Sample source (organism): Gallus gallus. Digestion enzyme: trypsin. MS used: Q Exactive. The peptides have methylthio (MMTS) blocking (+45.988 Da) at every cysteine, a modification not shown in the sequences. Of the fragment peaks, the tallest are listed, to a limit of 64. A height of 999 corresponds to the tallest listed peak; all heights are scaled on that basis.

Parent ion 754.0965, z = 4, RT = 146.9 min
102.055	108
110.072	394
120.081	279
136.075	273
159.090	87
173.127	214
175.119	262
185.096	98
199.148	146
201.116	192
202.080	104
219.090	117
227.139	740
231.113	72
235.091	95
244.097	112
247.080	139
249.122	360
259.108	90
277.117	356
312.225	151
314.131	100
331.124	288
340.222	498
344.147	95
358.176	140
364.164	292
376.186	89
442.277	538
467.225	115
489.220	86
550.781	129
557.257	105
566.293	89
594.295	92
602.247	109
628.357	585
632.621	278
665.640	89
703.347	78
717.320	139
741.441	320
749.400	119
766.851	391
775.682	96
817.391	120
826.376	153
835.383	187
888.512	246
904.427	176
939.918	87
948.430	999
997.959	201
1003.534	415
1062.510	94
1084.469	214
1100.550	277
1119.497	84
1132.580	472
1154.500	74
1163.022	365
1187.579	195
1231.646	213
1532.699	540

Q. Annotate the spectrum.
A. 175.119 (y1), 467.225 (y3), 566.293 (y4), 703.347 (y5), 817.391 (y6), 904.427 (y7), 1100.550 (y9), 550.781 (y9(2+)), 1187.579 (y10), 594.295 (y10(2+)), 1532.699 (y13), 766.851 (y13(2+)), 835.383 (y14(2+)), 557.257 (y14(3+)), 948.430 (y16(2+)), 632.621 (y16(3+)), 997.959 (y17(2+)), 665.640 (y17(3+)), 1119.497 (y19(2+)), 1163.022 (y20(2+)), 775.682 (y20(3+)), 227.139 (b2), 340.222 (b3), 489.220 (b4), 826.376 (y14-H2O(2+)), 939.918 (y16-NH3(2+)), 1154.500 (y20-NH3(2+)), 312.225 (a3), 331.124 (internal SNE), 364.164 (internal PEH), 102.055 (Imm-E), 110.072 (Imm-H), 136.075 (Imm-Y)

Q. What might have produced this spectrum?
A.
  [+42.0106]-ALICSISNEVPEHPCVSPVSNHVYER, 0.99
Probable co-eluting peptide: EFVEDFIWPAVR (2+), giving 277.117 (b2), 376.186 (b3), 442.277 (y4), 628.357 (y5), 741.441 (y6), 888.512 (y7), 1003.534 (y8), 1132.580 (y9), 1231.646 (y10)